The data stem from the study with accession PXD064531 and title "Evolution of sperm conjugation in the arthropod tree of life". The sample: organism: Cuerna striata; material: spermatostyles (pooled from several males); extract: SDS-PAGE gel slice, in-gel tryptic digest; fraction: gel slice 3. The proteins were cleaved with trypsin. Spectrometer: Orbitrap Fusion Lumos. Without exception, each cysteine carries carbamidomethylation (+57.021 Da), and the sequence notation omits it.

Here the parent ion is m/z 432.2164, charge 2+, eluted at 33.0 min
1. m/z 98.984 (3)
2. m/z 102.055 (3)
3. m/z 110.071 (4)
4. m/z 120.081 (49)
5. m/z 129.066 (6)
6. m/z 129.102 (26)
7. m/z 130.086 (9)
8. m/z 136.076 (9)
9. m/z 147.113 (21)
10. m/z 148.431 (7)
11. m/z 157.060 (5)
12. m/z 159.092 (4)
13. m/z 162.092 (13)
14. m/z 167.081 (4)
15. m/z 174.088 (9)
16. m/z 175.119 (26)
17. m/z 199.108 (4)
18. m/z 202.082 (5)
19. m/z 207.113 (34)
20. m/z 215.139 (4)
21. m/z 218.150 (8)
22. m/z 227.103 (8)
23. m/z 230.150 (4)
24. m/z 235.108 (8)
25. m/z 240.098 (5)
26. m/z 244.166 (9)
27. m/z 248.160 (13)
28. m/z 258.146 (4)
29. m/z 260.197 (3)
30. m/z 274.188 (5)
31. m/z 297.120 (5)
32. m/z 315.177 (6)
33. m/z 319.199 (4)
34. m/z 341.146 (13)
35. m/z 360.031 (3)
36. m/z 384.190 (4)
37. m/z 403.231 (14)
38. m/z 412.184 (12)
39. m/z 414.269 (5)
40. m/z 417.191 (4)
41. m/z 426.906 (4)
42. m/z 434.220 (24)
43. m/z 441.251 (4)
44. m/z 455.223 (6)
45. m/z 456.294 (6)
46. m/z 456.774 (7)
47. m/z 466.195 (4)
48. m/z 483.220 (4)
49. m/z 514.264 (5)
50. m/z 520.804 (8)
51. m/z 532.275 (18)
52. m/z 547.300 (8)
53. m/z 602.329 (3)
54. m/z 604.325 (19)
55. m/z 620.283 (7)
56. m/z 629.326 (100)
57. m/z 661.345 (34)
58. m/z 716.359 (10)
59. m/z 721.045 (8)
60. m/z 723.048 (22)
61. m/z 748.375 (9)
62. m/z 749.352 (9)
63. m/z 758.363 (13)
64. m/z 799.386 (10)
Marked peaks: [(629.326, "y6"), (120.081, "imm. F"), (207.113, "a2"), (129.102, "y1-H2O"), (147.113, "y1"), (532.275, "y5"), (403.231, "y4"), (341.146, "int. PEN"), (412.184, "int. PENA"), (716.359, "y7"), (130.086, "y1-NH3"), (218.150, "y2"), (235.108, "b2"), (514.264, "y5-H2O"), (483.220, "int. PENAA"), (102.055, "imm. E")]
Top candidate: FSPENAAK
Probability: 99%
Formula: C38H58N10O13
Bond coverage: 6 of 7
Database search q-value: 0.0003
Measured neutral mass: 862.418 Da
Residues the ladder does not order: N5-A6